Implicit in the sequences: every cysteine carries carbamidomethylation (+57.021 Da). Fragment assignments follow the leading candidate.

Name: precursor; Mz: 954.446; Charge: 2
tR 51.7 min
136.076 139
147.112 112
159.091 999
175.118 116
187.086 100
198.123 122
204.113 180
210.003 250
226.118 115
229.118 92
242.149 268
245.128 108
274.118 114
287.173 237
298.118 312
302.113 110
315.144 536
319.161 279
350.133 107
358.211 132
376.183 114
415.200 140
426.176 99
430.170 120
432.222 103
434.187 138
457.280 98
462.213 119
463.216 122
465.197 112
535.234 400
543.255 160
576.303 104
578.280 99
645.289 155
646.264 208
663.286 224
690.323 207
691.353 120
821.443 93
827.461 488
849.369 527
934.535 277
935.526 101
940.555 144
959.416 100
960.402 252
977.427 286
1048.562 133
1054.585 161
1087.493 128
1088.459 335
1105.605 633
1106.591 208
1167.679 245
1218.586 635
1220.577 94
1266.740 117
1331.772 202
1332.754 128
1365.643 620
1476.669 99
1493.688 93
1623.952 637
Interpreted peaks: 147.112 -> y1 | 159.091 -> imm. W | 229.118 -> b2 | 242.149 -> int(LQ) | 274.118 -> int(DW-28) | 302.113 -> int(DW) | 315.144 -> int(WQ) | 319.161 -> y3 | 415.200 -> b3 | 430.170 -> int(DWQ) | 434.187 -> y4 | 462.213 -> int(WQF) | 535.234 -> y5 | 543.255 -> b4 | 645.289 -> y6-18 | 646.264 -> y6-17 | 663.286 -> y6 | 690.323 -> b5 | 849.369 -> y7 | 959.416 -> y8-18 | 960.402 -> y8-17 | 977.427 -> y8 | 1087.493 -> y9-18 | 1088.459 -> y9-17 | 1218.586 -> y10 | 1365.643 -> y11 | 1476.669 -> y12-17 | 1493.688 -> y12
Top hit: LDWQFLQQWQTDGDK, high
Calculated mass: 1906.8850 Da; Explained intensity: 53%; Cleavages seen: 11 of 14; Source protein: Rhoptry kinase family protein ROP39 (TGGT1_262050, S7UY96); Position in protein: 130-144
Further peaks fit a co-eluting peptide: YTEALLIGNPTALLYTR (2+), giving 175.118 -> y1 | 465.197 -> b4 | 578.280 -> b5 | 934.535 -> y8 | 1331.772 -> y12

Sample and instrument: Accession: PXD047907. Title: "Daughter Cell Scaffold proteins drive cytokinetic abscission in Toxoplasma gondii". Source species: Toxoplasma gondii GT1. The study characterises Daughter Cell Scaffold proteins (DCS1, DCS2, PP2A-B2/DCS3) needed for cytokinetic abscission in Toxoplasma gondii tachyzoites. HA-tagged auxin-degradable strains and the parental Tir1 strain were used in anti-HA co-immunoprecipitations, with input and bound fractions analysed by mass spectrometry to find interacting partners. Conditions of this sample: material: tachyzoites. Proteins were proteolysed with trypsin. Instrument | Q Exactive.